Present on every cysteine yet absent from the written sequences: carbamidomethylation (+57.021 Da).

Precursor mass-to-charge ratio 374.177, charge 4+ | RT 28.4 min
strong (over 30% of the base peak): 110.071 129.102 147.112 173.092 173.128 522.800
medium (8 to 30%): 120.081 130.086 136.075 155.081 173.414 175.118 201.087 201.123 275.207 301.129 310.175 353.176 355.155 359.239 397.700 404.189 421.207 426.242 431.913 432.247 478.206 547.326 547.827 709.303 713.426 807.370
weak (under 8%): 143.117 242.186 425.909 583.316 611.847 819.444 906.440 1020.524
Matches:
1. AEFHHSIM[+15.9949]SQYK: 90%
Formula: C66H96N18O20S
Theoretical neutral mass: 1492.6769 Da
Matched intensity: 43%
Cleavages seen: 4 of 11
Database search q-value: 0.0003
Organism: Homo sapiens
Neutral mass: 1492.679 Da
Order taken from the database: A1-E2, F3-S6, I7-Q10
Labelled peaks: 129.10 = y1-H2O; 110.07 = H immonium; 147.11 = y1; 173.09 = a2; 130.09 = y1-NH3; 136.08 = Y immonium; 310.18 = y2; 421.21 = y3-NH3; 120.08 = F immonium; 201.09 = b2; 709.30 = b6; 355.16 = b6 2+

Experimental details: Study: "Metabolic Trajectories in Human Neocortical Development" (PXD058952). Organism of origin: Homo sapiens. The proteins were cleaved with trypsin. The measurements used Orbitrap Fusion as the mass spectrometer and HCD for fragmentation.